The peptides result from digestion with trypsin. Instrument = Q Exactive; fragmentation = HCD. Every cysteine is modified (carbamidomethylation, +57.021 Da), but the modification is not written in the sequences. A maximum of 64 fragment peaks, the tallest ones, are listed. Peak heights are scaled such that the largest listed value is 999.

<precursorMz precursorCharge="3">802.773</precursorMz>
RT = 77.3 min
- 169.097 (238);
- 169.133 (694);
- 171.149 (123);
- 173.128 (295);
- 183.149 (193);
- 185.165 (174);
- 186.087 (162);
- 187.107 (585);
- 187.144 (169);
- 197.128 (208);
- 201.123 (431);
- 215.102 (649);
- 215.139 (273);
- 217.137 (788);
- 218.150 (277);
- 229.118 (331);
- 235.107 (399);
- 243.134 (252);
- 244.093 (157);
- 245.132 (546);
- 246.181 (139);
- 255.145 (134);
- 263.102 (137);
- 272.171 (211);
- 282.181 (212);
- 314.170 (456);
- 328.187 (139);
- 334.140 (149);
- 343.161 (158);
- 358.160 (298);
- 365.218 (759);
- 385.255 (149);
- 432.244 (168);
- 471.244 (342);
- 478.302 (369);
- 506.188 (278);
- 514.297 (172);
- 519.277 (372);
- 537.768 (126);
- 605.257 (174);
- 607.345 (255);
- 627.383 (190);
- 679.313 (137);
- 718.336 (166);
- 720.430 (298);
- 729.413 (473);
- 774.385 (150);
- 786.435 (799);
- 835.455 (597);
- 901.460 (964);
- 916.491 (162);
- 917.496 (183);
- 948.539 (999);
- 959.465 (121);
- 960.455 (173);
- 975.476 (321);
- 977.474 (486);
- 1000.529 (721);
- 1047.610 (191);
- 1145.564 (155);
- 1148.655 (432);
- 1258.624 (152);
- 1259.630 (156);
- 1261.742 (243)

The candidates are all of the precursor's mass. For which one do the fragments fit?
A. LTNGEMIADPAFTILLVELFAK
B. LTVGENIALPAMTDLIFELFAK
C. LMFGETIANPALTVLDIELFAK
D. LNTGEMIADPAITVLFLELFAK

Answer: C (LMFGETIANPALTVLDIELFAK).

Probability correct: 99%
Interpreted peaks: y2-NH3 at 201.123; a2 at 217.137; y2 at 218.150; b2 at 245.132; PAL internal at 282.181; VLD internal at 328.187; FGE internal at 334.140; DIE internal at 358.160; y3 at 365.218; LDIE internal at 471.244; y4 at 478.302; y5 at 607.345; b6 at 679.313; y6 at 720.430; b7-H2O at 774.385; y7 at 835.455; y8 at 948.539; b9-H2O at 959.465; b9-NH3 at 960.455; b9 at 977.474; y9 at 1047.610; b11 at 1145.564; y10 at 1148.655; y11 at 1261.742